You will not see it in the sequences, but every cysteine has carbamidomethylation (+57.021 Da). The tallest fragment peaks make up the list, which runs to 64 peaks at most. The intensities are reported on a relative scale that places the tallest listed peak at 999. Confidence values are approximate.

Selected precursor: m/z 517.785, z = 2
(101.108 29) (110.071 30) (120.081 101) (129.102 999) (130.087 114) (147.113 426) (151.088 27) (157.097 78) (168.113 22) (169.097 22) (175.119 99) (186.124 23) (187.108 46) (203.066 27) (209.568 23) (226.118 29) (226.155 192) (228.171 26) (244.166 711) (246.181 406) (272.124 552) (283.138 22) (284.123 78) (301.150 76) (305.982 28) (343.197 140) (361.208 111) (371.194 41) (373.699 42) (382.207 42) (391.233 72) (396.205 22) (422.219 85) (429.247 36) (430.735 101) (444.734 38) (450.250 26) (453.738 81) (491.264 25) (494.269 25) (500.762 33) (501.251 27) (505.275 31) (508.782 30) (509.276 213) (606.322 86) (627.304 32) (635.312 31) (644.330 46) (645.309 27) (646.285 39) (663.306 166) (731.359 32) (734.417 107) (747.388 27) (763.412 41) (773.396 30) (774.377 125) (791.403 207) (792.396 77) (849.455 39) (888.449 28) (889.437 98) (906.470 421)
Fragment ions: 147.113 y1 | 244.166 y2 | 391.233 y3 | 505.275 y4 | 606.322 y5 | 734.417 y6 | 849.455 y7 | 906.470 y8 | 453.738 y8(2+) | 186.124 b2 | 301.150 b3 | 429.247 b4 | 644.330 b6 | 791.403 b7 | 396.205 b7(2+) | 888.449 b8 | 444.734 b8(2+) | 129.102 y1-H2O | 130.087 y1-NH3 | 226.155 y2-H2O | 889.437 y8-NH3 | 168.113 b2-H2O | 169.097 b2-NH3 | 283.138 b3-H2O | 284.123 b3-NH3 | 627.304 b6-NH3 | 773.396 b7-H2O | 774.377 b7-NH3 | 101.108 a1 | 763.412 a7 | 508.782 prec-H2O(2+) | 509.276 prec-NH3(2+) | 491.264 internal-KTNF | 120.081 Imm-F
Plausible peptides:
#1 KGDKTNFPK - secure
Theoretical neutral mass: 1033.5556 Da; Share of listed intensity explained: 65%; Backbone bonds with an ion: 8 of 8; Source protein: Peptidyl-prolyl cis-trans isomerase FKBP3 (FKBP3, Q00688); Measured neutral mass: 1033.555 Da; Order taken from the database: none

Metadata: Sample: Homo sapiens. Conditions of this sample: run type: fraction series; material: kidney cortex biopsy, pooled; fraction: gel slice 18. The proteins had been digested by trypsin. MS used: Q Exactive HF.